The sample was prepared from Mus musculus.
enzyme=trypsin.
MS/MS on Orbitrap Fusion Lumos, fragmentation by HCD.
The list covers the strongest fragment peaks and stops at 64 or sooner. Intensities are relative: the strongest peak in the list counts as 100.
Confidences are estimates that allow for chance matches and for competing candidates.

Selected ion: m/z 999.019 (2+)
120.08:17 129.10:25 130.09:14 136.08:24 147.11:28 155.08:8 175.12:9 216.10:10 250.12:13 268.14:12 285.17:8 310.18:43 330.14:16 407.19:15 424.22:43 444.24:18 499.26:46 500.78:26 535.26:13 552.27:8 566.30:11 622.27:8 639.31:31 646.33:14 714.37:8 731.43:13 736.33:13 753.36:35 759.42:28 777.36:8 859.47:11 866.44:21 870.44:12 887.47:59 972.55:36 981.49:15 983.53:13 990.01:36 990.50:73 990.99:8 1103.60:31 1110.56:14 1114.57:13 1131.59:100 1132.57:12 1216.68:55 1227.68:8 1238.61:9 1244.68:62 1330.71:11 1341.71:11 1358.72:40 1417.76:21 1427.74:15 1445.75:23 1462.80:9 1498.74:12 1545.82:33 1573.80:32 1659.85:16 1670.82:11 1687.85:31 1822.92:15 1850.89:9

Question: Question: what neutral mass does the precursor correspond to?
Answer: 1996.023 Da, where the mass equals 2 times (m/z − 1.00728).

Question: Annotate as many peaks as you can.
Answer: 147.11 y(1) +K, 310.18 y(2) +Y, 424.22 y(3) +N, 552.27 y(4) +Q, 639.31 y(5) +S, 753.36 y(6) +N, 866.44 y(7) +I, 1110.56 y(9) +LM, 1238.61 y(10) +Q, 1498.74 y(12) +FL, 285.17 b(2) +QR, 499.26 b(4) +VD, 646.33 b(5) +F, 759.42 b(6) +L, 887.47 b(7) +Q, 500.78 b(8)++ +L, 1131.59 b(9) +M, 566.30 b(9)++, 1244.68 b(10) +I, 1358.72 b(11) +N, 1445.75 b(12) +S, 1573.80 b(13) +Q, 1687.85 b(14) +N, 1850.89 b(15) +Y, 129.10 y(1)-H2O, 130.09 y(1)-NH3, 407.19 y(3)-NH3, 535.26 y(4)-NH3, 736.33 y(6)-NH3, 268.14 b(2)-NH3, 870.44 b(7)-NH3, 983.53 b(8)-NH3, 1114.57 b(9)-NH3, 1227.68 b(10)-NH3, 1341.71 b(11)-NH3, 1427.74 b(12)-H2O, 714.37 b(12)-H2O++, 1670.82 b(14)-NH3, 1103.60 a(9), 1216.68 a(10), 1417.76 a(12), 1545.82 a(13), 1822.92 a(15), 990.01 precursor-H2O++, 990.50 precursor-NH3++, 216.10 internal-SQ, 330.14 internal-NSQ, 120.08 imm F, 136.08 imm Y

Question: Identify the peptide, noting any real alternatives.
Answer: QRVDFLQLMINSQNYK
Probability: 0.99

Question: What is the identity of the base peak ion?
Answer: Peak at m/z 1131.59, assigned b(9): the first 9 residues (QRVDFLQLM), charge 1+.

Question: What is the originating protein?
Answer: Cytochrome P450 3A13 (Cyp3a13, Q64464), residues 267 to 282.

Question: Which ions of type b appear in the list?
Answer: b2, b4, b5, b6, b7, b8, b9, b10, b11, b12, b13, b14 and b15.

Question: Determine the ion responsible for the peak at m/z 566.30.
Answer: m/z 566.30 is b(9)++: the first 9 residues (QRVDFLQLM), charge 2+.